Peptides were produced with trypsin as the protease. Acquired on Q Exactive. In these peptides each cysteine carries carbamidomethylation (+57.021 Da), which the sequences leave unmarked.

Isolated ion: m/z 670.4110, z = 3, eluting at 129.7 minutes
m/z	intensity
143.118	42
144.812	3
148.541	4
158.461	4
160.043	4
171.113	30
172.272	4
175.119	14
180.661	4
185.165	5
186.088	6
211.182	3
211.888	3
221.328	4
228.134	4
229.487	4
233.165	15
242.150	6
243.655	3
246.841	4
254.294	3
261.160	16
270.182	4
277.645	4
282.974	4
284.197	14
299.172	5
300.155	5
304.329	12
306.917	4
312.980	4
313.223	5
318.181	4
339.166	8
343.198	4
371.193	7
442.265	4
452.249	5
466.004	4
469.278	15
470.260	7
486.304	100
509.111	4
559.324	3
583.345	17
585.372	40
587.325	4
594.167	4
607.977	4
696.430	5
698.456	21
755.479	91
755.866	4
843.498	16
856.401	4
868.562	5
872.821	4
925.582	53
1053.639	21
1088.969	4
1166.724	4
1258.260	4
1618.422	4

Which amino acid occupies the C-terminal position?
It is arginine (R).

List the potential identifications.
VAEGLILFIQGLGLVPTLR
Confidence: secure

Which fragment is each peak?
486.304,y4
755.479,y7
925.582,y9
143.118,a2
585.372,y5
171.113,b2
698.456,y6
1053.639,y10
583.345,b6
843.498,b8
261.160,int LF
233.165,int LF-CO
469.278,y4-NH3
175.119,y1
284.197,int GLI
339.166,b4-H2O
371.193,int AEGL
470.260,b5
186.088,int QG
242.150,int IQ
299.172,int IQG
300.155,b3
452.249,b5-H2O
696.430,b7
868.562,y8
270.182,int GLV
442.265,a5
1166.724,y11
228.134,int GLG
243.655,y4^2

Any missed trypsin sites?
Missed cleavages: none.